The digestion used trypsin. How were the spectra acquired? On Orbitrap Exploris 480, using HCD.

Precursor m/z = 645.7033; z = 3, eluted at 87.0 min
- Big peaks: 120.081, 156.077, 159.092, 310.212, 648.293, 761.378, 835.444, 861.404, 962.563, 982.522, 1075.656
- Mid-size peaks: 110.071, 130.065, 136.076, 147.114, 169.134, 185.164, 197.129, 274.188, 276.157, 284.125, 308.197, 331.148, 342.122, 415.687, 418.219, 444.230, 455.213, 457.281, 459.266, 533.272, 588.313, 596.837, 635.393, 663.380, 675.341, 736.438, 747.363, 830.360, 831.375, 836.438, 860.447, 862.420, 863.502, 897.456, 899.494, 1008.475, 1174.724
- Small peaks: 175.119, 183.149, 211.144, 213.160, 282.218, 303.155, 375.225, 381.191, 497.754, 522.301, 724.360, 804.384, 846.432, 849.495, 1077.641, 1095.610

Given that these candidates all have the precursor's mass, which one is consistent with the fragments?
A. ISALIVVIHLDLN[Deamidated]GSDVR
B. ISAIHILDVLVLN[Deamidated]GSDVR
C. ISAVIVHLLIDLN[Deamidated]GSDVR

Best fit: B
Matched ions (b and y): 7 for A, 13 for B and 7 for C.

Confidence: near certain
Marked peaks: 175.119 -> y(1) +R, 274.188 -> y(2) +V, 533.272 -> y(5) +GSD, 648.293 -> y(6) +N[Deamidated], 761.378 -> y(7) +L, 381.191 -> y(7)^2+, 860.447 -> y(8) +V, 522.301 -> b(5), 635.393 -> b(6) +I, 863.502 -> b(8) +LD, 962.563 -> b(9) +V, 1075.656 -> b(10) +L, 1174.724 -> b(11) +V, 110.071 -> imm H